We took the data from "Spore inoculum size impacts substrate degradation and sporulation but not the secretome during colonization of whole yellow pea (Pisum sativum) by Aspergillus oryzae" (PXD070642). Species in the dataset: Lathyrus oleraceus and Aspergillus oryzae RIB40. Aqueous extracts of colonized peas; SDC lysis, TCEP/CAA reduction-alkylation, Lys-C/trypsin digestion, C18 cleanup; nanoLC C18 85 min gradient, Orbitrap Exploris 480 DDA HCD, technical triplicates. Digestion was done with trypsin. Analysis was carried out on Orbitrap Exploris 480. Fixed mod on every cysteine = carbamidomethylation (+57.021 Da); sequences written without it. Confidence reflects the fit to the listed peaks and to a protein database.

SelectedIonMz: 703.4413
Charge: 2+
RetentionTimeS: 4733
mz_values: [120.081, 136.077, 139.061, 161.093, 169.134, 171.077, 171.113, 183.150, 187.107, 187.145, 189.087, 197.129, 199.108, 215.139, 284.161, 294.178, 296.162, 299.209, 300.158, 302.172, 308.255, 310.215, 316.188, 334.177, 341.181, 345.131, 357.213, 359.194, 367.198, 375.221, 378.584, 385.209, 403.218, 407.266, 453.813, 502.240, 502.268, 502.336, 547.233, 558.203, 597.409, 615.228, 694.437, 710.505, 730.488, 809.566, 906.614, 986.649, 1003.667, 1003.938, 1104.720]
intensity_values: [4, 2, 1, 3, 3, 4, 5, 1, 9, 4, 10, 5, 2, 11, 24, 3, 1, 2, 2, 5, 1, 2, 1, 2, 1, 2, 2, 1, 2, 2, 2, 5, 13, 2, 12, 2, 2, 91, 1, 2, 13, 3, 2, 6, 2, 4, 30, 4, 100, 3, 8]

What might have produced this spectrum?
STLTPPVLPLIVR (high, 99%)

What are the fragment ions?
* 1003.667 = y9
* 502.336 = y9 2+
* 906.614 = y8
* 284.161 = b3-H2O
* 597.409 = y5
* 403.218 = b4
* 453.813 = y8 2+
* 215.139 = internal TL
* 189.087 = b2
* 1104.720 = y10
* 710.505 = y6
* 302.172 = b3
* 385.209 = b4-H2O
* 197.129 = internal PV
* 171.113 = internal TP-CO
* 187.145 = internal TL-CO
* 986.649 = y9-NH3
* 171.077 = b2-H2O
* 809.566 = y7
* 161.093 = a2
* 169.134 = internal PV-CO
* 694.437 = prec-H2O 2+
* 407.266 = internal PPVL
* 199.108 = internal TP
* 310.215 = internal PVL
* 316.188 = internal TLT
* 296.162 = internal TPP

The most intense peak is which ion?
The signal at m/z 1003.667 is annotated y9: the last 9 residues (PPVLPLIVR), charge 1+.

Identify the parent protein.
DNA, SC003 (AO090003000638, Q2UKW9, Aspergillus oryzae), residues 20 to 32.